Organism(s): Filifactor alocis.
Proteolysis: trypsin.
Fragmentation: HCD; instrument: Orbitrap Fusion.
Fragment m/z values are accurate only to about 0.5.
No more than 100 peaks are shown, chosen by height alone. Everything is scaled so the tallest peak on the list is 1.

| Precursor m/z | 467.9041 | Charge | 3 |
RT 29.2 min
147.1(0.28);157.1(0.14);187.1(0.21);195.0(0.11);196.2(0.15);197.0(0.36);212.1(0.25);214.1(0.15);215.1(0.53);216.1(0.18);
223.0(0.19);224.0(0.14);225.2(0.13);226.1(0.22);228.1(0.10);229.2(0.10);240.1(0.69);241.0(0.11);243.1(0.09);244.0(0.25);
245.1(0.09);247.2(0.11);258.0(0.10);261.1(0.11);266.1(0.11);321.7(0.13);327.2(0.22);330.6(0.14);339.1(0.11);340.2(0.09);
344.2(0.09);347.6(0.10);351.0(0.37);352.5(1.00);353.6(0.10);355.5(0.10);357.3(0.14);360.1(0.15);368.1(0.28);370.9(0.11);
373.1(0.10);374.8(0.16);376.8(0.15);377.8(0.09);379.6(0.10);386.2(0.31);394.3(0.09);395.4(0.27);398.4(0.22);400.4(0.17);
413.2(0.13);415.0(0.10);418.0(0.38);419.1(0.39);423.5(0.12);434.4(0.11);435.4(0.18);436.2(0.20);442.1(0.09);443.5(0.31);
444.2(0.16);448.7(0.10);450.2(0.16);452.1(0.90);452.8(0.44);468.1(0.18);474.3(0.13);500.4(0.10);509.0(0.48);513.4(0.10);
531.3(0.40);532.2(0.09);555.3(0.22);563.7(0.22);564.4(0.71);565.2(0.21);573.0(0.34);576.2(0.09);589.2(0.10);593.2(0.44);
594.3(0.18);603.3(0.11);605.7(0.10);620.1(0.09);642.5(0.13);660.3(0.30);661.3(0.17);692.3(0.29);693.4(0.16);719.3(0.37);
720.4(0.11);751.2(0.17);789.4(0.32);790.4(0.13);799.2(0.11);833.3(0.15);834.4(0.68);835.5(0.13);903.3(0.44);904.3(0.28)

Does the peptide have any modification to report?
No modifications to list.

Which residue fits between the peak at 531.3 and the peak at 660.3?
The residue matching the gap of 129.0 is glutamate (E), residue mass 129.0.

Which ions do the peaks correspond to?
y1 +K 147.1; y4 +IRD 531.3; y5 +E 660.3; y5^2+ 330.6; y6 +E 789.4; y6^2+ 395.4; y7 +N 903.3; y7^2+ 452.1; y8^2+ +I 509.0; y9^2+ +Q 573.0; b2 +EQ 258.0; b3 +Q 386.2; b7^2+ 436.2; b2-18 240.1; y4 M+1 532.2; y5 M+1 661.3; y6 M+1 790.4; y7 M+1 904.3

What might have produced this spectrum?
EQQINEEIRDK (prob. 99%)